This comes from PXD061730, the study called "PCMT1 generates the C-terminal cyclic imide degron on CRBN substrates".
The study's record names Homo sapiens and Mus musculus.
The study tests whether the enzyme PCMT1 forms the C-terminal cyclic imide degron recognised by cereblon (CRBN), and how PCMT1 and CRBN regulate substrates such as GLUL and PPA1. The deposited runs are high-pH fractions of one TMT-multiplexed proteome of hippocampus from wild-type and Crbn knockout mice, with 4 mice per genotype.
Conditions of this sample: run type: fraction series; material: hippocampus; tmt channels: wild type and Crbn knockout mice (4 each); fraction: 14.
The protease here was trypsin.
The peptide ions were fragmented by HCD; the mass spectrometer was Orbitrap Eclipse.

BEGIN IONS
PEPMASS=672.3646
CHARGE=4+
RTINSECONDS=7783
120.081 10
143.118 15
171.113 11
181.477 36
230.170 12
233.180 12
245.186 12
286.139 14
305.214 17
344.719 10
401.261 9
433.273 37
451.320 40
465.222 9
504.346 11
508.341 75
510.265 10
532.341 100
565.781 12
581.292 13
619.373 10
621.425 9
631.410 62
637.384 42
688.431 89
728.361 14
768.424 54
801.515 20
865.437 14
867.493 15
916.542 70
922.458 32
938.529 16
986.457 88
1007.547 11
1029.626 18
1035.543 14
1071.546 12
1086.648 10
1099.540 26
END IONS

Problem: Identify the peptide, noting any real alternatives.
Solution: {"(tmtpro)-GAVVGIDLGTTNSC(cam)VAVMEGK(tmtpro)": "confident"}

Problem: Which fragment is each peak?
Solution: 143.118 AV-CO internal; 171.113 AV internal; 286.139 GID internal; 305.214 whole tag; 433.273 b2+; 451.320 y1+; 504.346 a3+; 508.341 y2+; 532.341 b3+; 619.373 y3-H2O+; 631.410 b4+; 637.384 y3+; 688.431 b5+; 768.424 y4+; 801.515 b6+; 867.493 y5+; 916.542 b7+; 938.529 y6+; 1029.626 b8+; 1086.648 b9+

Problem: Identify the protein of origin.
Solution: Stress-70 protein, mitochondrial (HSPA9, P38646, Homo sapiens), residues 53 to 73 (shared; other genes: 1).

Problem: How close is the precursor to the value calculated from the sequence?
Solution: The calculated value is m/z 672.3654, and the resulting error is -1.3 ppm.

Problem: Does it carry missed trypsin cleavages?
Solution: Missed sites: 0.

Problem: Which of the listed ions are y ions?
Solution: y1, y2, y3, y4, y5 and y6.